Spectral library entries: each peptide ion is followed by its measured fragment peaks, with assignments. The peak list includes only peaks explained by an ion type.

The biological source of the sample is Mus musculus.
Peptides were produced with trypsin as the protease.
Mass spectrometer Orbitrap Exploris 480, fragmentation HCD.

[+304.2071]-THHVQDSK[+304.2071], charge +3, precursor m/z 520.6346
305.2160=9 (cleaved tag); 340.6958=32 (b3^2)
406.2646=21 (b1); 451.3223=11 (y1)
514.6354=12 (precursor-H2O^3); 514.9688=12 (precursor-H2O^3 isotope)
515.3304=20 (a2); 525.3141=14 (b2-H2O)
538.3555=27 (y2); 543.3248=100 (b2)
568.8122=9 (y7-H2O^2); 652.3957=9 (a3)
653.3836=32 (y3); 680.3837=22 (b3)
764.4150=11 (y4-NH3); 781.4424=27 (y4)
880.5136=16 (y5)
Estimated probability: 99%